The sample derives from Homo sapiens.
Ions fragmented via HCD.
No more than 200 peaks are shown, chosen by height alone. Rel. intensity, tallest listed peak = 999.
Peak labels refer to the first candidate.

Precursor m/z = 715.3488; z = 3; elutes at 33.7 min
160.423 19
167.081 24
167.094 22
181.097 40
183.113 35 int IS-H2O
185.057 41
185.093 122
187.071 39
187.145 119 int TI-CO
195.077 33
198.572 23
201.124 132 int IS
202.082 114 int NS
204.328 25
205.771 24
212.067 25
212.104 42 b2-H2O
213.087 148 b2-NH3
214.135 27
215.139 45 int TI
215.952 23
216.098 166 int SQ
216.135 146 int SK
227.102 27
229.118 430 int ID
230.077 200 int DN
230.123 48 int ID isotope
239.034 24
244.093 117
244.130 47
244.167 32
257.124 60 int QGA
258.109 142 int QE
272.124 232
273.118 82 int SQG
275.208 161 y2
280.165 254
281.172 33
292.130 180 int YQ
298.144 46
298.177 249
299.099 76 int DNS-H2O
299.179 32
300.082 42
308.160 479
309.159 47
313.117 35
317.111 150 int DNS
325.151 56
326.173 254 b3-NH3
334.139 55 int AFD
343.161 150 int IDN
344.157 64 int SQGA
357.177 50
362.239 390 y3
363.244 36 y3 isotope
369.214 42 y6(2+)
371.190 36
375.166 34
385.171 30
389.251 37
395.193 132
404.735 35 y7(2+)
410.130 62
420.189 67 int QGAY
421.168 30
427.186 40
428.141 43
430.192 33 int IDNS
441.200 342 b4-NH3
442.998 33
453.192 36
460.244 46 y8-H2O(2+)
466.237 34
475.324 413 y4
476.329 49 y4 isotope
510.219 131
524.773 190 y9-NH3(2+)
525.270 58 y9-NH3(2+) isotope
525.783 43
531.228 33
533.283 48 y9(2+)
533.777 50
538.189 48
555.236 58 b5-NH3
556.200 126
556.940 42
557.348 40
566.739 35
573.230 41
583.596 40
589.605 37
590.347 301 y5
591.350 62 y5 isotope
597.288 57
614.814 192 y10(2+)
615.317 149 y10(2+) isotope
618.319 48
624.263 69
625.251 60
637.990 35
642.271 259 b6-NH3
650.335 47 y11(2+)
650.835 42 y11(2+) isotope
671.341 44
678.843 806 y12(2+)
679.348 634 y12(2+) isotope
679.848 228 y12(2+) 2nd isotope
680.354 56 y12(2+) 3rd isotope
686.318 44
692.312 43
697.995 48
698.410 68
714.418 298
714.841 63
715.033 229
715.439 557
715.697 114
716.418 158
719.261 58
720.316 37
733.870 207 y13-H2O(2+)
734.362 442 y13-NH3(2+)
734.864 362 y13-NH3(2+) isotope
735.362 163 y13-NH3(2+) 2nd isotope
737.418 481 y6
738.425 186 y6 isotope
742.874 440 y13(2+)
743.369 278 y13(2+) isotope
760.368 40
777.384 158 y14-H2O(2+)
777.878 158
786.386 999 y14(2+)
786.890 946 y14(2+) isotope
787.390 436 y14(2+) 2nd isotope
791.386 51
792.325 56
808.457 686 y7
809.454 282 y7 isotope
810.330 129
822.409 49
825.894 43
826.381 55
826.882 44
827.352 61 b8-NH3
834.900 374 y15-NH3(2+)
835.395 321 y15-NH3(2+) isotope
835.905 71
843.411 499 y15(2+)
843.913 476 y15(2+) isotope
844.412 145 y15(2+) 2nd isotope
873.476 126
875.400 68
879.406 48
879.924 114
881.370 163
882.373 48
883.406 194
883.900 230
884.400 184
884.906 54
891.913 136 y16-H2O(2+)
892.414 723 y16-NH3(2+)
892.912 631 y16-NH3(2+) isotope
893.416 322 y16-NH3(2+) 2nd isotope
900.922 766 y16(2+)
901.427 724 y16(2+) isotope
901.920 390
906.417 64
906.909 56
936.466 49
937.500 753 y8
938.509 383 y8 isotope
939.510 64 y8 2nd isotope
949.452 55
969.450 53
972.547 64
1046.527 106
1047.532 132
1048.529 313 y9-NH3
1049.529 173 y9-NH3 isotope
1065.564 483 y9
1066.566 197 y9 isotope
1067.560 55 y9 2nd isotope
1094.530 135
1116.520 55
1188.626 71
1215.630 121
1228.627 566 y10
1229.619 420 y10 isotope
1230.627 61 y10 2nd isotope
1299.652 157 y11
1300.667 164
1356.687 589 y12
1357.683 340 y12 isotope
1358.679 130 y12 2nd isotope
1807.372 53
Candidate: QTIDNSQGAYQEAFDISKK at M+1 (confidence 0.90)
Modifications: none; Formula: C92H143N25O34; Calculated mass: 2142.0229 Da; Species: Homo sapiens; Measured neutral mass: 2143.025 Da (M+1 peak); Order taken from the database: Q1-I3